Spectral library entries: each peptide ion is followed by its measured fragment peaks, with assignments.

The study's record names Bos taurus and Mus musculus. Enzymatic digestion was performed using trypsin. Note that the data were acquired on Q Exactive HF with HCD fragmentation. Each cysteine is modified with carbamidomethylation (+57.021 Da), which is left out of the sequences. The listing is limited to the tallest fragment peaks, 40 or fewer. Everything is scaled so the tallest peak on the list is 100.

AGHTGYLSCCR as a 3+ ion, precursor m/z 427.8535
  [102.06,6]
  [110.07,31] imm(H)
  [129.10,12]
  [130.09,8]
  [133.04,7] imm(C(cam))
  [136.08,31] imm(Y)
  [141.10,18]
  [143.12,14]
  [147.11,12]
  [166.06,6]
  [175.12,19] y1
  [187.11,6]
  [213.94,8]
  [235.12,20]
  [258.15,10]
  [266.12,7] b3
  [276.15,8]
  [280.14,12]
  [314.17,6]
  [318.12,13] y2-17
  [335.15,23] y2
  [336.68,9]
  [406.18,9] b5-18
  [424.19,9] b5
  [461.21,5]
  [491.20,5]
  [495.18,39] y3
  [507.74,10]
  [516.22,5]
  [541.25,8]
  [556.27,8]
  [559.26,16] a6
  [569.25,18] b6-18
  [582.21,100] y4
  [587.26,28] b6
  [591.33,5]
  [635.29,7]
  [683.32,11]
  [695.30,9] y5
  [877.41,9]
Confidence in the match: 99%

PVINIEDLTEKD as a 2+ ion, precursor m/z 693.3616
  [120.08,3]
  [129.10,35]
  [147.11,5]
  [169.13,100] a2
  [173.13,13]
  [185.17,4]
  [197.13,77] b2
  [200.14,5] int. IN-28
  [201.12,5]
  [228.13,16] int. IN
  [240.13,13]
  [262.14,23] y2
  [301.80,4]
  [310.21,12] b3
  [311.17,4]
  [341.22,3] int. INI
  [358.16,5] int. IED
  [373.17,4] y3-18
  [379.23,4]
  [391.18,6] y3
  [407.23,5] b4-17
  [424.25,14] b4
  [425.24,4]
  [453.17,5]
  [459.21,3] int. EDLT
  [472.20,7] int. NIED
  [492.23,8] y4
  [537.34,5] b5
  [585.29,8]
  [605.31,9] y5
  [666.38,3] b6
  [686.33,4]
  [720.34,6] y6
  [764.40,3]
  [771.48,4]
  [781.41,4] b7
  [849.38,6] y7
  [962.47,8] y8
  [1076.50,11] y9
  [1189.60,12] y10
Confidence in the match: 99%